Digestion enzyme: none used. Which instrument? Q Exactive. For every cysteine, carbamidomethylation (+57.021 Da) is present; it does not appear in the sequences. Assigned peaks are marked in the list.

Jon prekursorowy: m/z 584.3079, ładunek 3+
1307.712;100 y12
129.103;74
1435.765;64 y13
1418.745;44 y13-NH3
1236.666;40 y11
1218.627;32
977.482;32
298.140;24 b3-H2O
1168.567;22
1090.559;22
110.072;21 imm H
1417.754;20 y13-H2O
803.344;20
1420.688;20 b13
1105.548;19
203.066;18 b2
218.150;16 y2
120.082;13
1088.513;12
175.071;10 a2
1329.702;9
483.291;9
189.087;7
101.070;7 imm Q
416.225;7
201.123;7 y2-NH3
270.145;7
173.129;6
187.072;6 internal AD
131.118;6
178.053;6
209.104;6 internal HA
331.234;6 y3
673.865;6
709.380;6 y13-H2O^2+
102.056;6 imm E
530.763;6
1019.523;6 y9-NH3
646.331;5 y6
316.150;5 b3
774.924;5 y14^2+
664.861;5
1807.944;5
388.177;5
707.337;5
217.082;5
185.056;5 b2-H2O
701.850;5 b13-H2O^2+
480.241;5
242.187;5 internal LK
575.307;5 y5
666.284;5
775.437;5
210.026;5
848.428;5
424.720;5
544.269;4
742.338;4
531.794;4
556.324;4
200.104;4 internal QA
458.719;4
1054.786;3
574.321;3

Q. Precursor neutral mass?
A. Neutral mass = 3 × (m/z − 1.00728) = 1749.902 Da.

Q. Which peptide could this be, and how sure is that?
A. DSLQASLRPHADELKA
Confidence: 99%

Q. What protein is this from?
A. Apolipoprotein A-IV (APOA4, P06727), residues 173 to 188.